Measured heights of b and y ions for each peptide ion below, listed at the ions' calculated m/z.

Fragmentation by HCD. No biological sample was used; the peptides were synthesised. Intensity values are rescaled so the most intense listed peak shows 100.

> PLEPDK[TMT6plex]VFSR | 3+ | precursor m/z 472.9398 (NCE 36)
175.119 / 13 [y1]
211.144 / 23 [b2]
262.151 / 2 [y2]
340.187 / 7 [b3]
409.219 / 4 [y3]
433.276 / 32 [y5 2+]
490.790 / 6 [y6 2+]
508.288 / 3 [y4]
539.316 / 100 [y7 2+]
603.838 / 37 [y8 2+]
660.380 / 36 [y9 2+]
1077.625 / 3 [y7]

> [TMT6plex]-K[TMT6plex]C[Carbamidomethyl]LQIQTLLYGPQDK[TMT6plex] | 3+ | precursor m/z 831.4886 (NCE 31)
358.711 / 25 [y4 2+]
376.276 / 38 [y1]
494.804 / 12 [b4 2+]
615.376 / 38 [b6 2+]
665.899 / 62 [b7 2+]
716.414 / 38 [y4]
722.442 / 100 [b8 2+]
773.435 / 75 [y5]
778.984 / 100 [b9 2+]
860.515 / 38 [b10 2+]
889.026 / 25 [b11 2+]
936.499 / 50 [y6]
1049.583 / 25 [y7]

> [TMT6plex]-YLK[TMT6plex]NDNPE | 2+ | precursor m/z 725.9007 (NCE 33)
245.113 / 14 [y2]
393.234 / 6 [b1]
489.313 / 5 [b4 2+]
506.318 / 3 [b2]
546.826 / 100 [b5 2+]
603.848 / 48 [b6 2+]
652.374 / 6 [b7 2+]
945.484 / 3 [y6]
1058.568 / 3 [y7]
1092.645 / 3 [b5]
1206.688 / 7 [b6]

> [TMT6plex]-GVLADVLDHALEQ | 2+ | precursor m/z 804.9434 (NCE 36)
147.076 / 7 [y1]
276.119 / 3 [y2]
287.192 / 5 [b1]
386.260 / 12 [b2]
389.203 / 1 [y3]
460.240 / 1 [y4]
499.344 / 11 [b3]
570.381 / 9 [b4]
575.327 / 100 [b9 2+]
597.299 / 4 [y5]
610.845 / 64 [b10 2+]
667.388 / 13 [b11 2+]
685.408 / 44 [b5]
712.326 / 1 [y6]
731.909 / 10 [b12 2+]
784.477 / 23 [b6]
897.561 / 12 [b7]
1012.588 / 71 [b8]
1149.646 / 2 [b9]

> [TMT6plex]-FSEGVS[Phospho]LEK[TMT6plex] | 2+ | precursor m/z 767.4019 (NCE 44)
376.276 / 100 [y1]
377.239 / 56 [b1]
464.271 / 29 [b2]
505.318 / 22 [y2]
593.313 / 29 [b3]
618.402 / 9 [y3]
650.335 / 39 [b4]
749.403 / 14 [b5]

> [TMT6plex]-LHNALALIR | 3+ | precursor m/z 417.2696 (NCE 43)
175.119 / 50 [y1]
240.660 / 51 [b2 2+]
288.203 / 14 [y2]
297.682 / 79 [b3 2+]
333.200 / 17 [b4 2+]
343.254 / 100 [b1]
401.287 / 17 [y3]
472.324 / 48 [y4]
480.313 / 79 [b2]
585.408 / 18 [y5]
594.356 / 10 [b3]
656.445 / 6 [y6]
665.393 / 2 [b4]
770.488 / 2 [y7]

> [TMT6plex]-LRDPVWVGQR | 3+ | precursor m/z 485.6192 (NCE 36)
175.119 / 24 [y1]
250.181 / 16 [b2 2+]
303.178 / 2 [y2]
307.695 / 100 [b3 2+]
343.254 / 4 [b1]
356.221 / 3 [b4 2+]
360.199 / 20 [y3]
405.755 / 8 [b5 2+]
459.267 / 23 [y4]
498.795 / 17 [b6 2+]
548.329 / 4 [b7 2+]
576.840 / 7 [b8 2+]
614.382 / 4 [b3]
640.869 / 5 [b9 2+]
645.347 / 31 [y5]
744.415 / 3 [y6]
810.503 / 5 [b5]
841.468 / 51 [y7]
956.495 / 2 [y8]
996.583 / 3 [b6]
1152.673 / 1 [b8]

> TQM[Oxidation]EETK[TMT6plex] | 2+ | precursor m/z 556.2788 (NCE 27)
230.114 / 99 [b2]
376.276 / 39 [y1]
377.149 / 24 [b3]
441.726 / 95 [y5 2+]
477.323 / 75 [y2]
505.755 / 18 [y6 2+]
506.192 / 16 [b4]
606.366 / 48 [y3]
635.234 / 16 [b5]
735.409 / 69 [y4]
736.282 / 5 [b6]
882.444 / 100 [y5]